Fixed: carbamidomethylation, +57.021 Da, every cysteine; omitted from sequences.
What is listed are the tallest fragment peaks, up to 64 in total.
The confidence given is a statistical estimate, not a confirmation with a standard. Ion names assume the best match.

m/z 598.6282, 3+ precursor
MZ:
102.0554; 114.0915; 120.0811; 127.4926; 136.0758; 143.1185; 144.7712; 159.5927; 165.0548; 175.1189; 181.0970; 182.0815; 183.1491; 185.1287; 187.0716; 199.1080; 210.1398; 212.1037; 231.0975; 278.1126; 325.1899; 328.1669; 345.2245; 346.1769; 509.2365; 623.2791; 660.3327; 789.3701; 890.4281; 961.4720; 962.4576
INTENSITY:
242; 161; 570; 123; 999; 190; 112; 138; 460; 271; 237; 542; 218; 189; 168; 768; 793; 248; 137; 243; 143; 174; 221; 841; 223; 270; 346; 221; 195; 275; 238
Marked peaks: 175.1189 y1+ +R, 345.2245 y3+ +GL, 660.3327 y6+ +GEE, 789.3701 y7+ +E, 890.4281 y8+ +T, 961.4720 y9+ +A, 199.1080 b2+ +(+42.01)-VG, 346.1769 b3+ +F, 509.2365 b4+ +Y, 623.2791 b5+ +N, 181.0970 b2-H2O+, 328.1669 b3-H2O+, 114.0915 a1+, 185.1287 internal LA, 187.0716 internal EG, 212.1037 internal NP, 231.0975 internal TE, 278.1126 internal YN, 325.1899 internal NPL, 102.0554 imm. E, 120.0811 imm. F, 136.0758 imm. Y
Rank 1: (+42.01)-VGFYNPLATEGEEGLR
Conf.: 90%
Alternatives: none found
PTMs: acetylation on the N-terminus; Matched intensity: 72%; From protein: Small ribosomal subunit protein bS16 (rpsP, Q0KD81); Order not shown by the fragments: V1-G2, P6-L7, G11-E13, G14-L15

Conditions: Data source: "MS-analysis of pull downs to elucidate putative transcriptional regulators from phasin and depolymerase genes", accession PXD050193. The biological material was derived from Cupriavidus necator H16. Recorded for this sample: strain: Re2058/pCB113 (derived from H16); material: promoter pull-down eluate from crude protein extract; medium: mineral salts medium with canola oil and urea; treatment: promoter DNA pull-down. The digesting enzyme was trypsin. Data were collected on Q Exactive HF. Where isotope peaks gave a fragment's charge, it was converted to its singly charged m/z.